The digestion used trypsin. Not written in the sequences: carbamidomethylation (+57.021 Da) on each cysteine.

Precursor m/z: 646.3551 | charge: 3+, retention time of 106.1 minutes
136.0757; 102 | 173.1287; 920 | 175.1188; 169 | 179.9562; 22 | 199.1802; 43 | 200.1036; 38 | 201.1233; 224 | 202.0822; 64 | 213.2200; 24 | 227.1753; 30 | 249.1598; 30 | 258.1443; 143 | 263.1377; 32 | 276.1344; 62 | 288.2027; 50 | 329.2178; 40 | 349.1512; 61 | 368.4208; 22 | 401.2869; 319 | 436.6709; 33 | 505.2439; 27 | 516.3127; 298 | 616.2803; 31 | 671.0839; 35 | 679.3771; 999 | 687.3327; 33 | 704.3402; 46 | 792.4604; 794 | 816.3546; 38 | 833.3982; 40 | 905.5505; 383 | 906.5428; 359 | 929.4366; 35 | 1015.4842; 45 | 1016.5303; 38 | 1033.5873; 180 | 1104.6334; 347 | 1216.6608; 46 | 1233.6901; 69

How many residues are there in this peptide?
Number of residues: 17.

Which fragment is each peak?
y5+ at 679.3771 | a2+ at 173.1287 | y6+ at 792.4604 | y7+ at 905.5505 | y9+ at 1104.6334 | y3+ at 401.2869 | y4+ at 516.3127 | b2+ at 201.1233 | y1+ at 175.1188 | b3+ at 258.1443 | imm Y at 136.0757 | int. SN at 202.0822 | int. FQ at 276.1344 | int. SNF at 349.1512 | y2+ at 288.2027 | b10-NH3+ at 1015.4842 | int. LL-CO at 199.1802 | int. QA at 200.1036 | int. LL at 227.1753

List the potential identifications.
SIGVSNFQAQLLYDLLR - high